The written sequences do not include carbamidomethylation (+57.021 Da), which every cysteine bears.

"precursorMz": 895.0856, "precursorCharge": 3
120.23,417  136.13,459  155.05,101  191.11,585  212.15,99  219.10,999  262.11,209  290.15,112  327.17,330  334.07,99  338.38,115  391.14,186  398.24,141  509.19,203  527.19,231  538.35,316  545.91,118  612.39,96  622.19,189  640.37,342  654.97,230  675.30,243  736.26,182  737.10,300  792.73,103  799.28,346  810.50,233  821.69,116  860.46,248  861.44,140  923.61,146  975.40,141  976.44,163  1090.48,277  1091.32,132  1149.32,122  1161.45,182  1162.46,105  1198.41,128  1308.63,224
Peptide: FAAPGGDAELLGLYFADDGQHFESR
Chance of being right: 99%
Chemical formula: C121H171N31O39 | Error: -0.0 ppm | Intensity explained: 65% | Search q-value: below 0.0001 | Taxon: Mycolicibacterium smegmatis | Order not fixed by the main ion series: F1-A2, G5-L11, G12-L13, G19-Q20, S24-R25
Assignments: imm F 120.23; imm Y 136.13; a2 191.11; b2 219.10; y2 262.11; b3 290.15; y5^2 338.38; y3 391.14; y4 538.35; y9^2 545.91; y11^2 654.97; y5 675.30; y12^2 736.26; y13^2 or y22-H2O^3 792.73; y14^2 821.69; y7 860.46; y7 isotope 861.44; y8 975.40; y9 1090.48; y9 isotope 1091.32; y21^2 1149.32; y10 1161.45; y10 isotope 1162.46; y11 1308.63

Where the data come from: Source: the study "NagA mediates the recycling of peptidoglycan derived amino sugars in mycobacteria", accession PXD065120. The specimen is from Mycolicibacterium smegmatis. The sample: material: whole cells; medium: Middlebrook 7H9; time: mid-exponential phase (OD600 0.8); genotype: nagA deletion mutant. Protease for the digest: trypsin. What were the spectra measured on? Orbitrap Fusion. Fragment tolerance: 0.5 m/z.